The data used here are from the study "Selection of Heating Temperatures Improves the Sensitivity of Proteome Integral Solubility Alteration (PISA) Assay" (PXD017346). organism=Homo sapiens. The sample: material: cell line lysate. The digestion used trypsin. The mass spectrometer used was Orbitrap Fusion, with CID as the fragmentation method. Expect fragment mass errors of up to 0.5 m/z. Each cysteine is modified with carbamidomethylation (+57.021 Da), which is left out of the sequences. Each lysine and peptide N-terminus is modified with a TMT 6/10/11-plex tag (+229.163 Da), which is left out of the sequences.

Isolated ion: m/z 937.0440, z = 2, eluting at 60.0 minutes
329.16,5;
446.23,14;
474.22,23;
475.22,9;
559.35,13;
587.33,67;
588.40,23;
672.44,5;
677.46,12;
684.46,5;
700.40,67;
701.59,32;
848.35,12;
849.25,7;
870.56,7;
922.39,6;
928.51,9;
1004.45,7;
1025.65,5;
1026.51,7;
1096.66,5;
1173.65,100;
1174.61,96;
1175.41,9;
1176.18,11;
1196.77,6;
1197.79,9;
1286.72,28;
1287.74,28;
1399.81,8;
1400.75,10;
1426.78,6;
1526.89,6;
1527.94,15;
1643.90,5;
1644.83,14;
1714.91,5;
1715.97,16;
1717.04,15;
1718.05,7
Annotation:
y3	329.16
y8	848.35
y11	1173.65
y12	1286.72
y13	1399.81
b2	474.22
b3	587.33
b4	700.40
b7	1025.65
b8	1096.66
b12-H2O	1526.89
a2	446.23
a3	559.35
a4	672.44
b2 isotope	475.22
b3 isotope	588.40
b4 isotope	701.59
y8 isotope	849.25
y12 isotope	1287.74
Assignment: PFLLPVEAVYSVPGR, probability 90%
Mods: only the fixed ones | Chemical formula: C87[13C]4H142N19[15N]O22 | Intensity explained: 62% | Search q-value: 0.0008 | Protein match: Elongation factor Tu, mitochondrial (TUFM, P49411) | Residues: 260-274 | Protein's organism: Homo sapiens | Observed mass: 1872.073 Da | Order taken from the database: P1-F2, P5-E7, V9-V12, P13-R15